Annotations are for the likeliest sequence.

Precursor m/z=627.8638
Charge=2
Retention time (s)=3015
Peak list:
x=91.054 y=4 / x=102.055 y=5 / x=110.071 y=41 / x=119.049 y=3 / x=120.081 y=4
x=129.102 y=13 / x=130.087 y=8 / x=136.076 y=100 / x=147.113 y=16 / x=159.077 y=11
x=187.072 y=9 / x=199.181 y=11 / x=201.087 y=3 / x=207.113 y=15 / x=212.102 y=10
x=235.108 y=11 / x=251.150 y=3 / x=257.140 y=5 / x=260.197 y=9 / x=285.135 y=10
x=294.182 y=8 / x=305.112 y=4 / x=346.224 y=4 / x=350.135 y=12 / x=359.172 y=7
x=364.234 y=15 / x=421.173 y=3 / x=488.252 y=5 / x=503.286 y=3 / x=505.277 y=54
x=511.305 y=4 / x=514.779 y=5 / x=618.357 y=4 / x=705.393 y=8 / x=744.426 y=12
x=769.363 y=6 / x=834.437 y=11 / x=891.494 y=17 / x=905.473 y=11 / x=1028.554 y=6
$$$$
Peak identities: y1 +K = 147.113, y2 +L = 260.197, y4 +NE = 503.286, y6 +LQ = 744.426, y7 +F = 891.494, y8 +H = 1028.554, y8²⁺ = 514.779, b3 +LIH = 364.234, b4 +F = 511.305, y1-H2O = 129.102, y1-NH3 = 130.087, b3-H2O = 346.224, a2 = 199.181, Imm-E = 102.055, Imm-H = 110.071, Imm-F = 120.081
Sequence: LIHFLQNELK, secure
Organism: Helicobacter pylori | Order taken from the database: L5-Q6, N7-E8
Looks chimeric with: DAYAESIPNFK, 2+, precursor 627.80. Ions: b2 = 187.072, y2 = 294.182, b3 = 350.135, b4 = 421.173, y4 = 505.277, y6 = 705.393, y7 = 834.437, y8 = 905.473

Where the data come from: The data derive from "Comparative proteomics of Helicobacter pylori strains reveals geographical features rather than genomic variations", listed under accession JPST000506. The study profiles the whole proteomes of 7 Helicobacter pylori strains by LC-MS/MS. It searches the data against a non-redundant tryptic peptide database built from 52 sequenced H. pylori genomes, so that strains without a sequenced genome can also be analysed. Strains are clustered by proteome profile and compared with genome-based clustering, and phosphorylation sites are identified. Conditions of this sample: organism: Helicobacter pylori. Peptides were produced with trypsin as the protease.